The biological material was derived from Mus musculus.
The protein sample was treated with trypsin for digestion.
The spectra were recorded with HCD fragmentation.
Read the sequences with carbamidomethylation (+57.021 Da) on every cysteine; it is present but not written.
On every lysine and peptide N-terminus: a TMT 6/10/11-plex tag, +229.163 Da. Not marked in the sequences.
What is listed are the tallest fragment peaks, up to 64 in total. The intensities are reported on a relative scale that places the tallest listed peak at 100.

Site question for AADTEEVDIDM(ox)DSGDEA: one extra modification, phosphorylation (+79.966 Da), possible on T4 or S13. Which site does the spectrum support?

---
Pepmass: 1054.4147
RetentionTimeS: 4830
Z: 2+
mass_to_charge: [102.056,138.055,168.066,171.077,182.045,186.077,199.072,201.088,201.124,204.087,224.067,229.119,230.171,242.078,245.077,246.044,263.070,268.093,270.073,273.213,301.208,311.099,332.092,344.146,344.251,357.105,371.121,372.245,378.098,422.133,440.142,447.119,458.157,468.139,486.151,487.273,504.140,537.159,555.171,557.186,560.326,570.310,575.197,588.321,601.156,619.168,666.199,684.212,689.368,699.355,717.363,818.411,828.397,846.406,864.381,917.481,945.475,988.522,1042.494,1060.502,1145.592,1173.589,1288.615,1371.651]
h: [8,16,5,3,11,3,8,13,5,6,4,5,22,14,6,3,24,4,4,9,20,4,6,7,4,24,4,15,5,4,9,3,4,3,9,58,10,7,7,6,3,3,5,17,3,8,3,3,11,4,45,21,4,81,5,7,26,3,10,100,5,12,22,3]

Agreement with b5 at 717.363, b6 at 846.406 and b8 at 1060.502 is found for S13 but not for T4. Site = S13; peptide = AADTEEVDIDM(ox)DS(ph)GDEA.

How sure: 99%
Annotated peaks: 1060.502 [b8] | 846.406 [b6] | 487.273 [b3] | 717.363 [b5] | 945.475 [b7] | 263.070 [internal DM(ox)] | 230.171 [cleaved tag] | 1288.615 [b10] | 818.411 [a6] | 301.208 [b1] | 588.321 [b4] | 372.245 [b2] | 201.088 [y2-H2O] | 1173.589 [b9] | 689.368 [a5] | 1042.494 [b8-H2O] | 273.213 [a1] | 102.056 [E immonium] | 344.146 [internal EVD] | 917.481 [a7] | 245.077 [internal DE] | 201.124 [internal EV-CO] | 575.197 [y6-H3PO4] | 229.119 [internal EV] | 378.098 [internal DM(ox)D] | 1145.592 [a9] | 699.355 [b5-H2O] | 344.251 [a2] | 828.397 [b6-H2O] | 560.326 [a4] | 570.310 [b4-H2O] | 1371.651 [b11-CH4SO]